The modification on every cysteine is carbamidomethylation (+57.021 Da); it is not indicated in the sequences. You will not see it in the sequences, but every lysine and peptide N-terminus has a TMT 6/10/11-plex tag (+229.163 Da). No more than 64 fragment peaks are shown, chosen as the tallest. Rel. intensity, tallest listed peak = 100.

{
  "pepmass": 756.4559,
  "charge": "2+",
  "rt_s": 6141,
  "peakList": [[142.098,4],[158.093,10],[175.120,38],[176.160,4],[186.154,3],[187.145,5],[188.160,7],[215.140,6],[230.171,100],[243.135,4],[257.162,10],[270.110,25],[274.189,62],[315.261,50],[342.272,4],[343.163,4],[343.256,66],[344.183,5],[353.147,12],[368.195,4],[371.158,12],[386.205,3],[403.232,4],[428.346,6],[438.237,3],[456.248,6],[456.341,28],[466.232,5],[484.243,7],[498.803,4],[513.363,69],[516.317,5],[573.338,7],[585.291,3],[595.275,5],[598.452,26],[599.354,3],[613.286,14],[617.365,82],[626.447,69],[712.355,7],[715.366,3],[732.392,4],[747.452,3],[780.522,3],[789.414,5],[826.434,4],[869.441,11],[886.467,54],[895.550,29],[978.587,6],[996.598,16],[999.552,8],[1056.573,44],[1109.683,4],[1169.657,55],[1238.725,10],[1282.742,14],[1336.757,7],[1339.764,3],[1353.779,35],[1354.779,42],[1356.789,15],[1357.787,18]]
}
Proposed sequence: IIGLPGDTLEVR [99%]
Molecular formula: C65[13C]4H119N16[15N]O20; Calculated mass: 1510.8922 Da
Labelled peaks:
- 158.093: y1-NH3
- 175.120: y1
- 187.145: int(TL-CO)
- 215.140: int(TL)
- 230.171: whole tag
- 243.135: int(LE)
- 257.162: y2-NH3
- 270.110: int(PGD)
- 274.189: y2
- 315.261: a1
- 343.256: b1
- 344.183: int(TLE)
- 371.158: int(PGDT)
- 386.205: y3-NH3
- 403.232: y3
- 428.346: a2
- 456.341: b2
- 484.243: int(PGDTL)
- 513.363: b3
- 516.317: y4
- 598.452: a4
- 599.354: y5-H2O
- 613.286: int(PGDTLE)
- 617.365: y5
- 626.447: b4
- 715.366: y6-NH3
- 732.392: y6
- 747.452: parent-H2O++
- 780.522: b6
- 789.414: y7
- 869.441: y8-NH3
- 886.467: y8
- 895.550: b7
- 978.587: b8-H2O
- 996.598: b8
- 999.552: y9
- 1056.573: y10
- 1109.683: b9
- 1169.657: y11
- 1238.725: b10

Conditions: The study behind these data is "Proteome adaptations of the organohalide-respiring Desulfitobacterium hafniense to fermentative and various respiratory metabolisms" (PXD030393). Derived from Desulfitobacterium hafniense DCB-2. The sample: strain: DCB-2; material: cells; extract: OFF-Gel peptide fraction; fraction: 01. Protein digestion was performed with trypsin. Instrument: Orbitrap Fusion Lumos (fragmentation by HCD).